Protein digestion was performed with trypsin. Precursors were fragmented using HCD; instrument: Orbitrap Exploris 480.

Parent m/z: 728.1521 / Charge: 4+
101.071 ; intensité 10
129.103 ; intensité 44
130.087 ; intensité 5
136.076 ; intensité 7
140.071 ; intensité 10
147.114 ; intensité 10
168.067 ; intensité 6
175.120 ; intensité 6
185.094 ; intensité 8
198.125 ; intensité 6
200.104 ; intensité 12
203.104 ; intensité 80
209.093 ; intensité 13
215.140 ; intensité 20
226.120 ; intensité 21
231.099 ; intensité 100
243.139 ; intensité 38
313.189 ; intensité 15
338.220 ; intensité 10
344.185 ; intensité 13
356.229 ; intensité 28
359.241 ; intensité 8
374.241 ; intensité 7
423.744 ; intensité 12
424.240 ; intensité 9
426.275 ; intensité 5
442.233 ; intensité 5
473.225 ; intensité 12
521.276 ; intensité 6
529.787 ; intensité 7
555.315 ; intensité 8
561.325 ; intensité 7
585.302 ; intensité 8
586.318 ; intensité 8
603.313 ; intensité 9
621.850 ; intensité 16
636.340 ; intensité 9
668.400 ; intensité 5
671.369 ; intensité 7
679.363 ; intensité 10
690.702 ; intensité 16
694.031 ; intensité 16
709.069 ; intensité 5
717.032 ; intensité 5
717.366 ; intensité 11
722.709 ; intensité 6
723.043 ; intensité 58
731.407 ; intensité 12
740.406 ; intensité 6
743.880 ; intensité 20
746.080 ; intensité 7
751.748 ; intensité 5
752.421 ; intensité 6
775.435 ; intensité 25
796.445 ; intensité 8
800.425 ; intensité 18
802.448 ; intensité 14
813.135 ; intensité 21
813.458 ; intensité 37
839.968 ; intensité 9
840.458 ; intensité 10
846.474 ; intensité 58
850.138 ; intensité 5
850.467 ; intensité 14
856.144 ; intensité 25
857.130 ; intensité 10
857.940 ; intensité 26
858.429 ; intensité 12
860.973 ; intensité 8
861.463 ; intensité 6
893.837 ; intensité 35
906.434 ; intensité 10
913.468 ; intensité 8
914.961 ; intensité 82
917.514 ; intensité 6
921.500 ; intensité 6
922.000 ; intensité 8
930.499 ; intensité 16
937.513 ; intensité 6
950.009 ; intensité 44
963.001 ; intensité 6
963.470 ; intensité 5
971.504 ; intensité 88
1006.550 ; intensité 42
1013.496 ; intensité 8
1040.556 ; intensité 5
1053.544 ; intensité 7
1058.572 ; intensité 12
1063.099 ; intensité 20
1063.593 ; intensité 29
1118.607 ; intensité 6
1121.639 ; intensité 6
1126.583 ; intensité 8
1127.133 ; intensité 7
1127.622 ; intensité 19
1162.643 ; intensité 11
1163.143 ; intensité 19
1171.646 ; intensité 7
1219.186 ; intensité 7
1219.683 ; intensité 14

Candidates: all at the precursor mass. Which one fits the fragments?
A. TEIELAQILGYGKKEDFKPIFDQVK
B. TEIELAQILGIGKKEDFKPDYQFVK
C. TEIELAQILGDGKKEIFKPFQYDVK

A fits best.

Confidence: 99%
Annotated peaks: 101.07 is imm. Q | 129.10 is y1-H2O | 130.09 is y1-NH3 | 136.08 is imm. Y | 147.11 is y1 | 203.10 is a2 | 231.10 is b2 | 313.19 is int(LAQ) | 344.19 is b3 | 374.24 is y3 | 423.74 is y7^2 | 426.28 is int(LAQI) | 442.23 is int(ELAQ) | 473.23 is b4 | 561.33 is y9^2 | 586.32 is b5 | 636.34 is y5 | 671.37 is y17^3 | 709.07 is y18^3 | 731.41 is y6-H2O | 751.75 is y19^3 | 775.44 is y20^3 | 802.45 is y13-H2O^2 | 813.14 is y21^3 | 839.97 is y14^2 | 846.47 is y7 | 856.14 is y22^3 | 893.84 is y23^3 | 921.50 is y15^2 | 922.00 is y15^2 13C | 950.01 is y16^2 | 1006.55 is y17^2 | 1063.10 is y18^2 | 1063.59 is y18^2 13C | 1118.61 is y19-NH3^2 | 1121.64 is y9 | 1127.13 is y19^2 | 1162.64 is y20^2 | 1163.14 is y20^2 13C | 1219.19 is y21^2 | 1219.68 is y21^2 13C
Further peaks fit a co-eluting peptide: NKLNDLEDALQQAKEDLAR (3+, m/z 728.72): 175.12 is y1 | 356.23 is b3 | 359.24 is y3 | 585.30 is b5 | 603.31 is y5 | 1013.50 is b9 | 1058.57 is y9 | 1126.58 is b10 | 1171.65 is y10